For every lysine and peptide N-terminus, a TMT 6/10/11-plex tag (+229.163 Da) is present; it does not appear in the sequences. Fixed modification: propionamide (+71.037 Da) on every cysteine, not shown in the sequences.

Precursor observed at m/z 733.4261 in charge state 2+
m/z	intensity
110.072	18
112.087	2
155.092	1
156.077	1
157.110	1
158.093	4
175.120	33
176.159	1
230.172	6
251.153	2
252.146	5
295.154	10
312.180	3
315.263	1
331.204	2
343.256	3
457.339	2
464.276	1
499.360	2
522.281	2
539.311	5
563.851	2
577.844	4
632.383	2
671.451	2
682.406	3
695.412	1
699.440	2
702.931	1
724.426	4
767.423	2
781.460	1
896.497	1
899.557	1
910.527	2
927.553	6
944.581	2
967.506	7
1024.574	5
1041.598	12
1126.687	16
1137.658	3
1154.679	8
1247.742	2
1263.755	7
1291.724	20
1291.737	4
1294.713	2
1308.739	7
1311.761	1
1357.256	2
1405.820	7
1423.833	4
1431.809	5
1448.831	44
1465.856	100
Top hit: LRAEVENLHR - 99%
Modified residues: only the fixed ones | Calculated monoisotopic mass: 1464.8364 Da | Explained intensity: 68% | Bonds covered: 7 of 9 | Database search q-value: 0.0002 | Species: Mus musculus
Ions assigned:
1465.856	prec
175.120	y(1)
110.072	imm H
1126.687	a(8)
1041.598	b(7)
295.154	y(2)-NH3
1154.679	b(8)
967.506	y(8)
927.553	b(6)
230.172	whole tag
539.311	y(4)
1024.574	b(7)-NH3
577.844	b(8)++
1291.737	b(9)
158.093	y(1)-NH3
724.426	prec-H2O++
312.180	y(2)
1137.658	b(8)-NH3
682.406	b(4)-NH3
343.256	b(1)
522.281	y(4)-NH3
112.087	imm R-NH3
767.423	y(6)
699.440	b(4)
499.360	b(2)
910.527	b(6)-NH3
464.276	b(6)++
899.557	a(6)
157.110	y(1)-H2O
315.263	a(1)

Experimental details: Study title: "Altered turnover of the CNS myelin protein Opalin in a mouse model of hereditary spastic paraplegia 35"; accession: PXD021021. The sample was prepared from Mus musculus. Conditions of this sample: material: brain myelin; mixed conditions: wild type and FA2H knockout at 6, 13 and 17 months. Protease for the digest: trypsin. Spectra were acquired on LTQ Orbitrap Velos. Peaks come from MaxQuant's processed lists, in which most multiply charged fragments are given as 1+.